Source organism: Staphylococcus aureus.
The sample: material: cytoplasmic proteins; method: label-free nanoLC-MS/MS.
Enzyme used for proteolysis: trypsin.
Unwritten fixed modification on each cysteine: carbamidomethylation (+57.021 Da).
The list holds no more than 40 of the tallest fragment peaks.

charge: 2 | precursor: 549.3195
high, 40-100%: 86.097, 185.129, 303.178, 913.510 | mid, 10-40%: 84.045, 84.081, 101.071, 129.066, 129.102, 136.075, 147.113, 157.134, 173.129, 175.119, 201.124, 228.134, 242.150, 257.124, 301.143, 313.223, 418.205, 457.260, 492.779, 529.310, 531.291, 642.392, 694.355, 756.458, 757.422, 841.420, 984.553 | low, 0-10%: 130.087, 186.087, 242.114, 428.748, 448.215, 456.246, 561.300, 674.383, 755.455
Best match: IAGVDIPREK
Confidence: 99%
Mods: none
Error: +0.4 ppm
Explained intensity: 66%
Cleavages seen: 7 of 9
Protein: Small ribosomal subunit protein uS13 (rpsM, P66387)
Species: Staphylococcus aureus
Peak labels: 147.113 is y1; 529.310 is y4; 642.392 is y5; 757.422 is y6; 428.748 is y7^2; 913.510 is y8; 457.260 is y8^2; 984.553 is y9; 492.779 is y9^2; 185.129 is b2; 242.150 is b3; 456.246 is b5; 129.102 is y1-H2O; 130.087 is y1-NH3; 157.134 is a2; 101.071 is AG-CO internal; 129.066 is AG internal; 228.134 is AGV internal; 84.045 is E-H2O immonium; 84.081 is K-NH3 immonium; 86.097 is L/I immonium